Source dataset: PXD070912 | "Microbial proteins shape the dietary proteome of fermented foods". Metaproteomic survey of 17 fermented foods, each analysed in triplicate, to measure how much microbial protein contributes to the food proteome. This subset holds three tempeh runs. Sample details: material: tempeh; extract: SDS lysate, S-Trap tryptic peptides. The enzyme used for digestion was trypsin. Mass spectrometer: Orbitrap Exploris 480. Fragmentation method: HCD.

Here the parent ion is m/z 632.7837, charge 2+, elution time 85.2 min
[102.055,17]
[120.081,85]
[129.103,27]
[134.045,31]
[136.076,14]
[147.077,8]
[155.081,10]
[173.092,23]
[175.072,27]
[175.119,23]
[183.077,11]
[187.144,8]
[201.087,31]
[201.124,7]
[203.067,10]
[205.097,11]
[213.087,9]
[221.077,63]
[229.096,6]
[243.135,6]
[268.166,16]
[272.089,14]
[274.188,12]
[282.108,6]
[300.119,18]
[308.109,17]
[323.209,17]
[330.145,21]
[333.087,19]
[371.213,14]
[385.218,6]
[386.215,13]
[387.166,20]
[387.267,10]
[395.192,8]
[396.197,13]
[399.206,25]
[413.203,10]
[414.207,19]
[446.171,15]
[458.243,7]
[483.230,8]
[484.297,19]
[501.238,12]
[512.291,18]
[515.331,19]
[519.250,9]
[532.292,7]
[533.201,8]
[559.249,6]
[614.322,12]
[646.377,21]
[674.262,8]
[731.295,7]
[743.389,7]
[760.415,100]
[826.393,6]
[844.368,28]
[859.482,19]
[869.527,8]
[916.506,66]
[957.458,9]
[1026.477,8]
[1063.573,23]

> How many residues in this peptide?
12 residues long.

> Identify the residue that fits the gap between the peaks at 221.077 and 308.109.
The observed gap, 87.032, agrees with the residue mass of serine (S), 87.032.

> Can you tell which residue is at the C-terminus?
Aspartate, symbol D.

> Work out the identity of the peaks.
- y1, 134.045
- y2, 221.077
- y3, 308.109
- b3, 268.166
- b4, 399.206
- b5, 512.291
- b8, 844.368
- b9, 957.458
- y2-H2O, 203.067
- b10-H2O, 1026.477
- a4, 371.213
- a5, 484.297

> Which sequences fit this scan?
LGPMIGC(cam)DLSSD [0.99]

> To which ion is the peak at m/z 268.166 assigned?
The identity of the m/z 268.166 peak is b3: the first 3 residues (LGP), charge 1+.

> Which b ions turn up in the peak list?
b3, b4, b5, b8 and b9.

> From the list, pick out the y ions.
y1, y2 and y3.